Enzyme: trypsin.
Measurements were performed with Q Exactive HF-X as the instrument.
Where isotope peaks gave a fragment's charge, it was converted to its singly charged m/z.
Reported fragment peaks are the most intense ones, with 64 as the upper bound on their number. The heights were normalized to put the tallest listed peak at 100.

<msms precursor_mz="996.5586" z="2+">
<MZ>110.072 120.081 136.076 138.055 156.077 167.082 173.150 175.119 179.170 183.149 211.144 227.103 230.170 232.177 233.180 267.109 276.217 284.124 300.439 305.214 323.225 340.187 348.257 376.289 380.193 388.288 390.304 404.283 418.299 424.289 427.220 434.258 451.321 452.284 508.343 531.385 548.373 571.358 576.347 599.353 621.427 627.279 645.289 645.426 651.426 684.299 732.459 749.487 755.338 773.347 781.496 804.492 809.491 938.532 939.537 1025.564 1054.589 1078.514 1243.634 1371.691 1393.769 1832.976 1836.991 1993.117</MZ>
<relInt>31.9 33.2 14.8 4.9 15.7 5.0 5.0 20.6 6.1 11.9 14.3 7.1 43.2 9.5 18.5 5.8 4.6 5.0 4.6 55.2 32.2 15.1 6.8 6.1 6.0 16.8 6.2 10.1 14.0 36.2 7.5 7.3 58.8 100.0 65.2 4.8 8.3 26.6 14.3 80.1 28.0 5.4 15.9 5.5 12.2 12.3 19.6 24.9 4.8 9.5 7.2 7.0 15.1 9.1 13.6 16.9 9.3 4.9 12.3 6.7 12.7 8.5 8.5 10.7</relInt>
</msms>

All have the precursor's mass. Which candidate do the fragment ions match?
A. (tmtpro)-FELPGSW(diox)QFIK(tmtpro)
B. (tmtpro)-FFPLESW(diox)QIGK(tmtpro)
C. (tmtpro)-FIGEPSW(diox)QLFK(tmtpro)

The peptide is (tmtpro)-FFPLESW(diox)QIGK(tmtpro) (B). b and y ions matched in the spectrum: 2 for A, 13 for B and 2 for C.

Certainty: very likely
Interpreted peaks: 451.321 [y1], 508.343 [y2], 621.427 [y3], 749.487 [y4], 1054.589 [y6], 1393.769 [y9], 452.284 [b1], 599.353 [b2], 809.491 [b4], 938.532 [b5], 1025.564 [b6], 1243.634 [b7], 1371.691 [b8], 732.459 [y4-NH3], 424.289 [a1], 571.358 [a2], 781.496 [a4], 183.149 [internal PL-CO], 211.144 [internal PL], 340.187 [internal PLE], 427.220 [internal PLES], 645.289 [internal PLESW(diox)], 773.347 [internal PLESW(diox)Q], 120.081 [imm(F)], 305.214 [cleaved tag]